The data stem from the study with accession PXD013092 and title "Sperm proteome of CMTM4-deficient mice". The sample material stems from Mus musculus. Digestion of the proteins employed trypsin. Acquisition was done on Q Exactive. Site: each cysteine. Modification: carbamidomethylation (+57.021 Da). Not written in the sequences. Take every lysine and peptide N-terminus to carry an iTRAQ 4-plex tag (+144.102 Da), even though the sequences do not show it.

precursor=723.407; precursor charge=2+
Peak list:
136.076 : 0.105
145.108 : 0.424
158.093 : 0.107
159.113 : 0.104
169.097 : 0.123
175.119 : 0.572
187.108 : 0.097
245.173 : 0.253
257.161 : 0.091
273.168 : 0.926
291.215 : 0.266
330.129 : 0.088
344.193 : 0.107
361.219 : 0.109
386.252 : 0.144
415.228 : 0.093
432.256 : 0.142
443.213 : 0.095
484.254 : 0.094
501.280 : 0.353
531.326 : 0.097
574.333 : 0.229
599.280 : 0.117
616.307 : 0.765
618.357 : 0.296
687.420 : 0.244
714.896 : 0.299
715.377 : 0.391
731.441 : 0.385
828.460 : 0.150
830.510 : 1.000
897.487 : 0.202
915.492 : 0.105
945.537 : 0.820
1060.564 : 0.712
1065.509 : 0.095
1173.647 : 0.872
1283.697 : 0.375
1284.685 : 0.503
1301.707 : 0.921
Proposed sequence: QIDDVLSVASVR
Reliability: 0.99
Modifications: only the fixed ones
Formula: C59[13C]3H108N17[15N]O21
Calculated monoisotopic mass: 1444.8007 Da
Backbone bonds with an ion: 10 of 11
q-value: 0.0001
Organism: Mus musculus
Stretches of unproven order: S10-V11
Peak assignments: 175.119 [y(1)], 361.219 [y(3)], 432.256 [y(4)], 531.326 [y(5)], 618.357 [y(6)], 731.441 [y(7)], 830.510 [y(8)], 945.537 [y(9)], 1060.564 [y(10)], 1173.647 [y(11)], 273.168 [b(1)], 386.252 [b(2)], 501.280 [b(3)], 616.307 [b(4)], 715.377 [b(5)], 828.460 [b(6)], 915.492 [b(7)], 158.093 [y(1)-NH3], 257.161 [y(2)-NH3], 344.193 [y(3)-NH3], 415.228 [y(4)-NH3], 484.254 [b(3)-NH3], 599.280 [b(4)-NH3], 897.487 [b(7)-H2O], 245.173 [a(1)], 714.896 [precursor-NH3^2], 159.113 [SV-CO internal], 169.097 [SV-H2O internal], 187.108 [SV internal], 330.129 [DDV internal], 443.213 [IDDV internal], 145.108 [intact tag]